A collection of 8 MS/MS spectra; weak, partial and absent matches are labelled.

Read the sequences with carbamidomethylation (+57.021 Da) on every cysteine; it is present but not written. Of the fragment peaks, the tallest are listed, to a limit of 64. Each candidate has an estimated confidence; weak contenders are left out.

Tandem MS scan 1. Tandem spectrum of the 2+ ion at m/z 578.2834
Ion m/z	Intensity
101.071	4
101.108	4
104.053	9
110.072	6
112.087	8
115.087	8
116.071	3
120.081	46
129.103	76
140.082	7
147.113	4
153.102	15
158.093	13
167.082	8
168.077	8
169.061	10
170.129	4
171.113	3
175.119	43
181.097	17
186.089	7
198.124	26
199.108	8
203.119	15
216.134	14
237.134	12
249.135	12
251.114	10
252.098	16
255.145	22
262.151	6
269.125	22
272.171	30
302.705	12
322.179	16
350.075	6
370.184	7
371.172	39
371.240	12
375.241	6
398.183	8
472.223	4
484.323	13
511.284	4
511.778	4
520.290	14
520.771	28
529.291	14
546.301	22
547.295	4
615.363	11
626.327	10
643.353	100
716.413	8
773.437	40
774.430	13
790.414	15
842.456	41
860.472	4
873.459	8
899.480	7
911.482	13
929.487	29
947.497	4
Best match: KSS[+79.9663]GTMIVPR
P(correct): 0.98
Other contenders: nothing close
Modified residues: phosphorylation on S3
Molecular formula: C45H83N14O17PS
Explained intensity: 34%
Peak labels: y1 +R 175.119, y2 +P 272.171, y3 +V 371.240, y4 +I 484.323, y5 +M 615.363, y6 +T 716.413, y7 +G 773.437, b2 +KS 216.134, y1-NH3 158.093, y2-NH3 255.145, y8-H3PO4 842.456, y9-H3PO4 929.487, b2-H2O 198.124, b2-NH3 199.108, a1 101.108, precursor-H3PO4++ 529.291, imm M 104.053, imm R-NH3 112.087

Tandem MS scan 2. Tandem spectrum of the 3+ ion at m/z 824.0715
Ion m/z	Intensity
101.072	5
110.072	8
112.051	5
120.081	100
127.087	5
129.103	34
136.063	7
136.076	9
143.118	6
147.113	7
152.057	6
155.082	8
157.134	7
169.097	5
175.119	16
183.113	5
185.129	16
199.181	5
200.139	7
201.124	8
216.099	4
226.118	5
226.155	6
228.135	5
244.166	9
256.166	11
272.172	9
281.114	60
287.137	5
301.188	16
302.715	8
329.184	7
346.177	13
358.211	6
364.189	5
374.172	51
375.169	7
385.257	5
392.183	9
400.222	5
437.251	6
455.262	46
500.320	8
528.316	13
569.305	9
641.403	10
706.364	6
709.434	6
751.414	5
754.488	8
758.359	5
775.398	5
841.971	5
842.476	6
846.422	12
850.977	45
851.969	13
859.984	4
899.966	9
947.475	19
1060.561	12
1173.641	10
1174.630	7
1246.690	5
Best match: GLGLNSQGIAEKQAS[+79.9663]GFVGQTTAR
P(correct): 0.40
Other contenders: LCTRPFT[+79.9663]VFSWAADRAHARK, probability 0.10; none of these, probability 0.50
Peak labels, taking the likeliest candidate: y1 +R 175.119, b3 +GLG 228.135, b5 +LN 455.262, b5-H2O 437.251, a2 143.118, a3 200.139, int. GQT 287.137, int. AEK 329.184, imm Q 101.072, imm F 120.081

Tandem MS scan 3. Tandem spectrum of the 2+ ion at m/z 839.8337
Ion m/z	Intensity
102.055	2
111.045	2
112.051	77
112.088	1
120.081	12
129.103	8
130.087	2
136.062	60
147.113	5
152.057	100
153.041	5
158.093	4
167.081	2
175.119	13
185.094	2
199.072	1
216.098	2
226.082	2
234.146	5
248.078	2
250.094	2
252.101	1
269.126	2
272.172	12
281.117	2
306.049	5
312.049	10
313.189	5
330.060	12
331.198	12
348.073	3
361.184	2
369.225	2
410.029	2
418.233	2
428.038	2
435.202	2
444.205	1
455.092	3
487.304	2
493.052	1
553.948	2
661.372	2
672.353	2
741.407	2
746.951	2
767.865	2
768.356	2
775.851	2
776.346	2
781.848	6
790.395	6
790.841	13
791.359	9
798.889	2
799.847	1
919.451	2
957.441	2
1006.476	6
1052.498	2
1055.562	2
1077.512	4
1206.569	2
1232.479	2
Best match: unassigned

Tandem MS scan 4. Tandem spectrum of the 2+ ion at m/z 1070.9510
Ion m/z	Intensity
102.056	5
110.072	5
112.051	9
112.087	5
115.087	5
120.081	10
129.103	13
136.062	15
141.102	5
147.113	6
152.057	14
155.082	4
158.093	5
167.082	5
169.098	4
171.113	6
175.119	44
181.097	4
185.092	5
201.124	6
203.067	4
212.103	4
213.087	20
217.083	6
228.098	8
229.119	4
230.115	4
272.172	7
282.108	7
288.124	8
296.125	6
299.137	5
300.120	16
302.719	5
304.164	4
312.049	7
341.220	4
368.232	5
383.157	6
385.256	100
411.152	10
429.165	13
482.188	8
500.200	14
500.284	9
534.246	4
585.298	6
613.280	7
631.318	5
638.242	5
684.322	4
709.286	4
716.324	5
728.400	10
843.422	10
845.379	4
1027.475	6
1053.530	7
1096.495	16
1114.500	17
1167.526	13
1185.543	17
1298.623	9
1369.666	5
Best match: GSTPDSEALASS[+79.9663]DDEVDPLR
P(correct): 0.80
Other contenders: GSTPDSEALAS[+79.9663]SDDEVDPLR, probability 0.20
Peak labels, taking the likeliest candidate: y1 +R 175.119, y3 +PL 385.256, y4 +D 500.284, y6 +EV 728.400, y7 +D 843.422, y1-NH3 158.093, y3-NH3 368.232, y9-H3PO4 1027.475, y10-H3PO4 1114.500, y11-H3PO4 1185.543, y12-H3PO4 1298.623, y13-H3PO4 1369.666, b3-H2O 228.098, int. PDS-H2O 282.108, int. PDS 300.120, int. PDSE 429.165, int. PDSEA 500.200, int. PDSEAL 613.280, imm E 102.056, imm R-NH3 112.087

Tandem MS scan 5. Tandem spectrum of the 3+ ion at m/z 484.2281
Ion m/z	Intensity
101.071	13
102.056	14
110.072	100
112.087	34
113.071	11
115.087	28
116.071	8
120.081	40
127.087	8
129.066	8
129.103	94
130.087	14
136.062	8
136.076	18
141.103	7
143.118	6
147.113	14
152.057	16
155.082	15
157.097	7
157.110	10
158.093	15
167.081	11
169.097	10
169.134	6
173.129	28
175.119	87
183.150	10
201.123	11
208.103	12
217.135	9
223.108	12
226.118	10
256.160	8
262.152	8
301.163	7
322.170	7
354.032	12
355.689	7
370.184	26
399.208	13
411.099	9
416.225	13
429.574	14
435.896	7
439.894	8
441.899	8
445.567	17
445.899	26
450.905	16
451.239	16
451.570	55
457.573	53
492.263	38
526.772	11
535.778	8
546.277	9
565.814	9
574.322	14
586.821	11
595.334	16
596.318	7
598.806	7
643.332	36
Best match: GSRS[+79.9663]PSRPFHSR
P(correct): 0.98
Other contenders: nothing close
Modified residues: phosphorylation on S4
Molecular formula: C57H92N23O20P
Explained intensity: 42%
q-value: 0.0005
Peak labels: y1 +R 175.119, y2 +S 262.152, y3 +H 399.208, y4 +F 546.277, y5 +P 643.332, y5++ 322.170, y8++ +PSR 492.263, b3 +GSR 301.163, y1-H2O 157.110, y1-NH3 158.093, y9-H3PO4++ 526.772, b4-H3PO4 370.184, b7-H3PO4++ 355.689, precursor-H3PO4+++ 451.570, imm H 110.072, imm R-NH3 112.087, imm F 120.081

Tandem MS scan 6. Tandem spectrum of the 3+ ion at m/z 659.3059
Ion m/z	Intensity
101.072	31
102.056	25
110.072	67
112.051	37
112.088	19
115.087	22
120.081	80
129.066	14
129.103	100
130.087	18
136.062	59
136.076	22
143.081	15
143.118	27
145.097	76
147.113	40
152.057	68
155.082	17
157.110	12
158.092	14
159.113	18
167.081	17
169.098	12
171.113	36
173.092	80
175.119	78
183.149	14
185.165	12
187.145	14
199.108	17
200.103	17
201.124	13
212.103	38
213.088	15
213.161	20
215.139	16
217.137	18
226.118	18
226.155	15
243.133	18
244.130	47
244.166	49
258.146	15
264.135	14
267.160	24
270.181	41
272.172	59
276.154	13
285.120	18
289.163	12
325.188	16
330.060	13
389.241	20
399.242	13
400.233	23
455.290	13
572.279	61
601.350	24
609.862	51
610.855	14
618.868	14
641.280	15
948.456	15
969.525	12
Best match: TAAAGAAAAHDS[+79.9663]LKSPGENR via the M+1 peak
P(correct): 0.70
Other contenders: none of these, probability 0.30
Peak labels: y1 +R 175.119, y2 +N 289.163, y5 +PGE 572.279, b2 +TA 173.092, b3 +A 244.130, y1-H2O 157.110, y1-NH3 158.092, b2-H2O 155.082, b3-H2O 226.118, a2 145.097, int. AAG 200.103, imm E 102.056, imm H 110.072, imm R-NH3 112.088

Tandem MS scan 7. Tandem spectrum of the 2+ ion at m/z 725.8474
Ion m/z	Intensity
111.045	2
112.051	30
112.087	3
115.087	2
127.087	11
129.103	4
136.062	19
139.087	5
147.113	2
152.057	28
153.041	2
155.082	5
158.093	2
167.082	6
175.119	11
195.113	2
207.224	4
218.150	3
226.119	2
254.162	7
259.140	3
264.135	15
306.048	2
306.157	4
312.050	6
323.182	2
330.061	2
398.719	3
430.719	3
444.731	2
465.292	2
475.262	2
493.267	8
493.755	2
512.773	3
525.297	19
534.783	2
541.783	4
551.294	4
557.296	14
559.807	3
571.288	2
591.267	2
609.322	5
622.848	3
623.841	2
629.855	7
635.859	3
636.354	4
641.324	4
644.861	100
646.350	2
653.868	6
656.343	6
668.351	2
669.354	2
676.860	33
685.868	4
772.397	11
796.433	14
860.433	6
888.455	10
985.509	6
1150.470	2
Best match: VAS[+79.9663]PRPPTAM[+15.9949]ATR
P(correct): 0.90
Other contenders: nothing close
Modified residues: phosphorylation on S3 and oxidation on M10
Molecular formula: C57H100N19O21PS
Explained intensity: 23%
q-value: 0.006
Peak labels: y1 +R 175.119, y8 860.433, y8++ 430.719, y10++ +PR 557.296, b5 591.267, y1-NH3 158.093, y2-NH3 259.140, y8-CH4SO 796.433, y8-CH4SO++ 398.719, y10-CH4SO++ 525.297, precursor-H3PO4++ 676.860, imm R-NH3 112.087

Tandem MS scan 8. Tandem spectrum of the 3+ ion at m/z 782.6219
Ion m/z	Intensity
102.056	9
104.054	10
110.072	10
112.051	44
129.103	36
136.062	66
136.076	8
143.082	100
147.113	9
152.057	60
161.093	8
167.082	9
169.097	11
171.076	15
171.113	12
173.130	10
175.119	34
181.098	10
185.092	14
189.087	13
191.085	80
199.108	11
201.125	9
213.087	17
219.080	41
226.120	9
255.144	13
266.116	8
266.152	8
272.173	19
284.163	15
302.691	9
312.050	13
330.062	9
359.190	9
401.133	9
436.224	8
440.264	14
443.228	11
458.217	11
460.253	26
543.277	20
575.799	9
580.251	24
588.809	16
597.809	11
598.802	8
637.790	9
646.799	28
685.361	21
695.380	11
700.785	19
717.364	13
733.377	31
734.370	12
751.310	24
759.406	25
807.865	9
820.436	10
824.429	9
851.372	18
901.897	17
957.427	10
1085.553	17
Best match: SMETS[+79.9663]LTGSDEDT[+79.9663]DEERQR
P(correct): 0.30
Other contenders: SMET[+79.9663]SLTGSDEDT[+79.9663]DEERQR, probability 0.20; SMETSLT[+79.9663]GSDEDT[+79.9663]DEERQR, probability 0.15; SMETSLTGS[+79.9663]DEDT[+79.9663]DEERQR, probability 0.10; none of these, probability 0.25
Peak labels, taking the likeliest candidate: y1 +R 175.119, y5 717.364, y5++ 359.190, b2 +SM 219.080, y7-H3PO4++ 458.217, y9-H3PO4++ 580.251, a2 191.085, imm E 102.056, imm M 104.054

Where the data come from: The sample analysed here came from Neurospora crassa. Cleaved with trypsin. The spectra were recorded on Q Exactive.